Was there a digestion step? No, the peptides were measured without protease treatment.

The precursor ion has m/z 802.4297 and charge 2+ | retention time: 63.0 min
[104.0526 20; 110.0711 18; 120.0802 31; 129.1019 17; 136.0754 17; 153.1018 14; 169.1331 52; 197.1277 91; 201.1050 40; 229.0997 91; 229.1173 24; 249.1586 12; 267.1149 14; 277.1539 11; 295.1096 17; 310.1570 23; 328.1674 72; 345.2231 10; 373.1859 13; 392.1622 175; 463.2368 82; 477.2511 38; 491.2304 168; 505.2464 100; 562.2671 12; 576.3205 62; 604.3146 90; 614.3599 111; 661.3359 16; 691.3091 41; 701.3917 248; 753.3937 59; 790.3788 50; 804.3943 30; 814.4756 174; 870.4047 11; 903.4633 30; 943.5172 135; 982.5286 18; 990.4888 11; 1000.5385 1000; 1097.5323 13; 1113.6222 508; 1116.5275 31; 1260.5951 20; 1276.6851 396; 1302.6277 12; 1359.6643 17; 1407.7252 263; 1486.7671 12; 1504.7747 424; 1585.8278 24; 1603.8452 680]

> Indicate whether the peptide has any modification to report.
No reportable modification.

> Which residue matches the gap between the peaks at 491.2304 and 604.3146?
Spacing 113.0842 -> leucine or isoleucine (L/I), residue mass 113.0841.

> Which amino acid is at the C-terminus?
Glycine, G.

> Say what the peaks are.
1000.5385 = y10+, 1603.8452 = precursor+, 1113.6222 = y11+, 1504.7747 = y14+, 1276.6851 = y12+, 1407.7252 = y13+, 701.3917 = y7+, 392.1622 = int PMY, 814.4756 = y8+, 491.2304 = b4+, 943.5172 = y9+, 614.3599 = y6+, 505.2464 = int PMYI, 229.0997 = int PM, 197.1277 = b2+, 604.3146 = b5+, 463.2368 = a4+, 328.1674 = b3+, 576.3205 = a5+, 169.1331 = a2+, 790.3788 = b7+, 691.3091 = int PMYIGE, 201.1050 = int PM-CO, 903.4633 = b8+, 310.1570 = b3-H2O+, 104.0526 = imm. M, 982.5286 = y10-H2O+, 295.1096 = int MY, 136.0754 = imm. Y, 661.3359 = b6+, 267.1149 = int MY-CO, 1486.7671 = y14-H2O+, 249.1586 = int YI-CO, 562.2671 = int PMYIG, 990.4888 = b9+, 277.1539 = int YI, 345.2231 = y3+

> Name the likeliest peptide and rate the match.
VPMYIGEISPTALRG
ID confidence: 99%
Next best: none found
Likely interfering peptide: GVFSVAENGHVYVEV (2+), giving 1097.5323 = b11+, 1116.5275 = y10+, 1260.5951 = b12+, 1302.6277 = y12+, 1359.6643 = b13+